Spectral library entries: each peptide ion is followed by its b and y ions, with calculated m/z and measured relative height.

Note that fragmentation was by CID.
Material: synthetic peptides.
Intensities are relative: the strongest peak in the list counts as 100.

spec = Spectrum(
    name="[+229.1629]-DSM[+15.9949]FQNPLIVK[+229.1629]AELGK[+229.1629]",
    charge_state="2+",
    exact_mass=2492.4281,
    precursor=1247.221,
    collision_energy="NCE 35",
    peakList=[
    (376.276, 12.5, "y1+"),
    (546.381, 12.5, "y3+"),
    (675.424, 12.5, "y4+"),
    (746.461, 25.0, "y5+"),
    (763.508, 12.5, "y10++"),
    (854.392, 12.5, "b5+"),
    (968.435, 37.5, "b6+"),
    (1075.126, 100.0, "y15++"),
    (1103.719, 62.5, "y6+"),
    (1178.571, 12.5, "b8+"),
    (1202.787, 75.0, "y7+"),
    (1291.655, 25.0, "b9+"),
    (1315.871, 25.0, "y8+"),
    (1390.724, 25.0, "b10+"),
    (1526.008, 87.5, "y10+"),
    (1640.051, 25.0, "y11+"),
    (1747.982, 12.5, "b11+")
]
)

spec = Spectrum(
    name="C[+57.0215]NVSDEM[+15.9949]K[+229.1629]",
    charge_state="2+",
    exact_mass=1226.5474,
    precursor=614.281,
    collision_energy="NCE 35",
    peakList=[
    (275.081, 34.0, "b2+"),
    (374.149, 40.0, "b3+"),
    (376.276, 52.0, "y1+"),
    (427.710, 6.0, "y5++"),
    (461.181, 19.0, "b4+"),
    (477.244, 9.0, "y6++"),
    (523.311, 31.0, "y2+"),
    (534.266, 26.0, "y7++"),
    (576.208, 41.0, "b5+"),
    (652.354, 30.0, "y3+"),
    (705.251, 2.0, "b6+"),
    (767.381, 44.0, "y4+"),
    (852.286, 14.0, "b7+"),
    (854.413, 100.0, "y5+"),
    (953.481, 19.0, "y6+")
]
)

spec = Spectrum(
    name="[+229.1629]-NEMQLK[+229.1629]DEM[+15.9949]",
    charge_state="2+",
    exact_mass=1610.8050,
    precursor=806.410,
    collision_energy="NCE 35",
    peakList=[
    (473.256, 11.8, "b2+"),
    (601.852, 11.8, "b6++"),
    (659.365, 100.0, "b7++"),
    (723.887, 35.3, "b8++"),
    (732.355, 11.8, "b4+"),
    (1139.564, 5.9, "y7+")
]
)

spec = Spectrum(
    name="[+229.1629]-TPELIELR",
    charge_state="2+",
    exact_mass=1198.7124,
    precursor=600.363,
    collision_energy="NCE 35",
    peakList=[
    (175.119, 7.0, "y1+"),
    (288.203, 75.0, "y2+"),
    (331.218, 28.0, "b1+"),
    (386.732, 1.0, "y6++"),
    (417.246, 2.0, "y3+"),
    (435.258, 1.0, "y7++"),
    (530.330, 3.0, "y4+"),
    (557.313, 60.0, "b3+"),
    (643.414, 19.0, "y5+"),
    (670.397, 19.0, "b4+"),
    (772.456, 2.0, "y6+"),
    (783.481, 22.0, "b5+"),
    (869.509, 69.0, "y7+"),
    (912.524, 100.0, "b6+"),
    (1025.608, 14.0, "b7+")
]
)

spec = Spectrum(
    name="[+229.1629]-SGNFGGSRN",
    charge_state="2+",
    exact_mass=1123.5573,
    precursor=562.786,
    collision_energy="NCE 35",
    peakList=[
    (217.111, 2.0, "y4++"),
    (245.622, 1.0, "y5++"),
    (289.162, 4.0, "y2+"),
    (317.202, 6.0, "b1+"),
    (374.224, 5.0, "b2+"),
    (376.194, 22.0, "y3+"),
    (404.688, 4.0, "y8++"),
    (433.215, 7.0, "y4+"),
    (488.267, 28.0, "b3+"),
    (490.237, 11.0, "y5+"),
    (496.759, 100.0, "b8++"),
    (635.335, 13.0, "b4+"),
    (637.305, 6.0, "y6+"),
    (692.357, 18.0, "b5+"),
    (749.378, 18.0, "b6+"),
    (751.348, 6.0, "y7+"),
    (808.370, 14.0, "y8+"),
    (836.410, 18.0, "b7+")
]
)

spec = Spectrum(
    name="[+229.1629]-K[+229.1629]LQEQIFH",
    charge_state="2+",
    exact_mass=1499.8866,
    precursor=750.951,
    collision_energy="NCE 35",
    peakList=[
    (303.145, 7.0, "y2+"),
    (416.229, 2.0, "y3+"),
    (479.310, 5.0, "b4++"),
    (543.340, 44.0, "b5++"),
    (587.428, 5.0, "b1+"),
    (599.882, 52.0, "b6++"),
    (673.330, 100.0, "y5+"),
    (700.512, 3.0, "b2+"),
    (828.571, 3.0, "b3+"),
    (914.473, 3.0, "y7+"),
    (957.613, 7.0, "b4+"),
    (1085.672, 9.0, "b5+"),
    (1198.756, 17.0, "b6+"),
    (1345.824, 20.0, "b7+")
]
)

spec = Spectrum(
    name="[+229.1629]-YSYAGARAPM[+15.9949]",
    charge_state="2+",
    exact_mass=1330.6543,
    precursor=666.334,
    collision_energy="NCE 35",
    peakList=[
    (263.106, 19.0, "y2+"),
    (334.143, 7.0, "y3+"),
    (393.234, 32.0, "b1+"),
    (426.705, 2.0, "y8++"),
    (470.221, 2.0, "y9++"),
    (480.266, 21.0, "b2+"),
    (490.244, 4.0, "y4+"),
    (499.766, 100.0, "b7++"),
    (535.285, 35.0, "b8++"),
    (561.281, 5.0, "y5+"),
    (583.811, 32.0, "b9++"),
    (618.303, 15.0, "y6+"),
    (643.329, 26.0, "b3+"),
    (689.340, 12.0, "y7+"),
    (714.366, 22.0, "b4+"),
    (771.387, 13.0, "b5+"),
    (842.425, 15.0, "b6+"),
    (852.403, 13.0, "y8+"),
    (939.435, 33.0, "y9+"),
    (998.526, 8.0, "b7+"),
    (1069.563, 6.0, "b8+")
]
)

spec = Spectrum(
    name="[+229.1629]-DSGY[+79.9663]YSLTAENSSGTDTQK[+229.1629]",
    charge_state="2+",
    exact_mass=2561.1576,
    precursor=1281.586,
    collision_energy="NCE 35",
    peakList=[
    (376.276, 17.0, "y1+"),
    (432.229, 5.0, "b2+"),
    (489.251, 8.0, "b3+"),
    (504.334, 7.0, "y2+"),
    (605.382, 100.0, "y3+"),
    (648.317, 4.0, "y10++"),
    (720.409, 17.0, "y4+"),
    (732.280, 17.0, "b4+"),
    (734.360, 3.0, "y12++"),
    (790.902, 1.0, "y13++"),
    (821.457, 11.0, "y5+"),
    (834.418, 2.0, "y14++"),
    (878.478, 36.0, "y6+"),
    (895.344, 28.0, "b5+"),
    (965.510, 42.0, "y7+"),
    (982.376, 9.0, "b6+"),
    (1037.464, 8.0, "y16++"),
    (1052.542, 35.0, "y8+"),
    (1065.975, 3.0, "y17++"),
    (1095.460, 31.0, "b7+"),
    (1109.491, 3.0, "y18++"),
    (1166.585, 69.0, "y9+"),
    (1196.507, 23.0, "b8+"),
    (1267.545, 7.0, "b9+"),
    (1295.628, 20.0, "y10+"),
    (1366.665, 37.0, "y11+"),
    (1396.587, 32.0, "b10+"),
    (1467.712, 38.0, "y12+"),
    (1510.630, 19.0, "b11+"),
    (1580.797, 23.0, "y13+"),
    (1597.662, 3.0, "b12+"),
    (1667.828, 25.0, "y14+"),
    (1684.694, 1.0, "b13+"),
    (1741.716, 2.0, "b14+"),
    (1830.892, 7.0, "y15+"),
    (1842.763, 5.0, "b15+"),
    (1957.790, 36.0, "b16+")
]
)

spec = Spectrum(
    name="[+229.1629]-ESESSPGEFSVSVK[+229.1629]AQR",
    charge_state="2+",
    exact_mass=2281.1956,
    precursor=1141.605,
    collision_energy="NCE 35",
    peakList=[
    (359.213, 9.0, "b1+"),
    (374.215, 5.0, "y3+"),
    (446.245, 7.0, "b2+"),
    (575.287, 32.0, "b3+"),
    (625.875, 4.0, "y9++"),
    (662.319, 31.0, "b4+"),
    (718.907, 1.0, "y11++"),
    (731.473, 32.0, "y4+"),
    (749.352, 55.0, "b5+"),
    (767.433, 20.0, "y12++"),
    (810.949, 6.0, "y13++"),
    (830.541, 10.0, "y5+"),
    (846.404, 4.0, "b6+"),
    (854.465, 29.0, "y14++"),
    (903.426, 8.0, "b7+"),
    (917.573, 31.0, "y6+"),
    (918.986, 16.0, "y15++"),
    (955.001, 5.0, "b14++"),
    (962.502, 34.0, "y16++"),
    (990.520, 8.0, "b15++"),
    (1016.641, 13.0, "y7+"),
    (1032.468, 53.0, "b8+"),
    (1054.549, 29.0, "b16++"),
    (1103.673, 24.0, "y8+"),
    (1179.537, 18.0, "b9+"),
    (1250.742, 41.0, "y9+"),
    (1266.569, 11.0, "b10+"),
    (1365.637, 10.0, "b11+"),
    (1379.784, 8.0, "y10+"),
    (1436.806, 14.0, "y11+"),
    (1452.669, 5.0, "b12+"),
    (1533.859, 100.0, "y12+"),
    (1551.738, 3.0, "b13+"),
    (1620.891, 31.0, "y13+"),
    (1707.923, 31.0, "y14+"),
    (1836.965, 5.0, "y15+"),
    (1908.995, 5.0, "b14+"),
    (1923.997, 17.0, "y16+"),
    (1980.033, 5.0, "b15+")
]
)

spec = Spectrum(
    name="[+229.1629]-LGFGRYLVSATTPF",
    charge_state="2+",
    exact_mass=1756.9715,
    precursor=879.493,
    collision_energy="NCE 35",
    peakList=[
    (263.139, 10.0, "y2+"),
    (343.254, 4.0, "b1+"),
    (364.187, 4.0, "y3+"),
    (400.276, 2.0, "b2+"),
    (518.811, 2.0, "b7++"),
    (547.344, 2.0, "b3+"),
    (568.345, 4.0, "b8++"),
    (604.366, 1.0, "b4+"),
    (611.861, 9.0, "b9++"),
    (623.304, 1.0, "y6+"),
    (647.379, 15.0, "b10++"),
    (697.903, 45.0, "b11++"),
    (708.370, 2.0, "y13++"),
    (722.372, 1.0, "y7+"),
    (748.427, 100.0, "b12++"),
    (760.467, 3.0, "b5+"),
    (796.954, 3.0, "b13++"),
    (835.456, 2.0, "y8+"),
    (923.530, 1.0, "b6+"),
    (1036.614, 4.0, "b7+"),
    (1135.682, 12.0, "b8+"),
    (1154.620, 1.0, "y10+"),
    (1211.642, 3.0, "y11+"),
    (1222.715, 3.0, "b9+"),
    (1293.752, 6.0, "b10+"),
    (1358.710, 3.0, "y12+"),
    (1394.799, 8.0, "b11+"),
    (1415.732, 6.0, "y13+"),
    (1495.847, 24.0, "b12+")
]
)

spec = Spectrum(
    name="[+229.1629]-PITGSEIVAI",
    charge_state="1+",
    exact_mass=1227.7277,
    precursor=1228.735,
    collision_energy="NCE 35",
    peakList=[
    (440.307, 5.0, "b2+"),
    (541.355, 5.0, "b3+"),
    (598.376, 3.0, "b4+"),
    (685.408, 6.0, "b5+"),
    (814.451, 44.0, "b6+"),
    (927.535, 66.0, "b7+"),
    (1026.603, 100.0, "b8+"),
    (1097.640, 73.0, "b9+")
]
)